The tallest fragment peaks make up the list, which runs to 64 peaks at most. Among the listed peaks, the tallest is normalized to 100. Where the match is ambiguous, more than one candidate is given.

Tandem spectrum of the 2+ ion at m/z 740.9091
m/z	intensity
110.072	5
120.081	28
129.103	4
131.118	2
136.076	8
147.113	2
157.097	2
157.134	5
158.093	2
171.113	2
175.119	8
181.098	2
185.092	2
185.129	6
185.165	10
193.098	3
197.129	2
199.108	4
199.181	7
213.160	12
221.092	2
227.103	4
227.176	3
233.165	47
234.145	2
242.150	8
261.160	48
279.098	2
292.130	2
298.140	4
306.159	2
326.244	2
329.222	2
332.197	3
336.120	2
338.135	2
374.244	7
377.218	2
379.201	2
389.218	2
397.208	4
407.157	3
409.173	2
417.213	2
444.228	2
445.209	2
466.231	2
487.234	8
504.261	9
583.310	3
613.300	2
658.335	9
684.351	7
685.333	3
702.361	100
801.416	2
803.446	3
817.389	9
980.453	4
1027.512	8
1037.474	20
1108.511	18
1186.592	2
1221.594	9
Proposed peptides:
  VLIQPEAFSVYSK	0.99
Calculated mass: 1479.7973 Da | Precursor mass error: +4.3 ppm | From protein: Protein PML (Pml, Q60953) | Protein positions: 648-660 | Organism: Mus musculus | Neutral mass: 1479.804 Da
Annotation:
110.072	5	?
120.081	28	imm. F
129.103	4	y1-H2O
131.118	2	?
136.076	8	imm. Y
147.113	2	y1
157.097	2	?
157.134	5	?
158.093	2	?
171.113	2	?
175.119	8	?
181.098	2	?
185.092	2	?
185.129	6	?
185.165	10	a2
193.098	3	?
197.129	2	?
199.108	4	?
199.181	7	?
213.160	12	b2
221.092	2	?
227.103	4	?
227.176	3	?
233.165	47	?
234.145	2	y2
242.150	8	?
261.160	48	?
279.098	2	?
292.130	2	?
298.140	4	?
306.159	2	?
326.244	2	b3
329.222	2	?
332.197	3	?
336.120	2	?
338.135	2	?
374.244	7	?
377.218	2	?
379.201	2	y3-H2O
389.218	2	?
397.208	4	y3
407.157	3	?
409.173	2	?
417.213	2	?
444.228	2	?
445.209	2	?
466.231	2	?
487.234	8	?
504.261	9	?
583.310	3	y5
613.300	2	?
658.335	9	?
684.351	7	?
685.333	3	?
702.361	100	?
801.416	2	y7
803.446	3	?
817.389	9	?
980.453	4	?
1027.512	8	y9
1037.474	20	?
1108.511	18	?
1186.592	2	?
1221.594	9	?

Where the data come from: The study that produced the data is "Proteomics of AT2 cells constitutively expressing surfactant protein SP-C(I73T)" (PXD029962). Sample from Mus musculus. Sample details: strain: C57BL/6J; material: isolated lung alveolar type 2 cells; genotype: Sftpc I73T knock-in (I73T/CreERT). Enzyme: trypsin. Fragmentation: HCD; instrument: Q Exactive HF.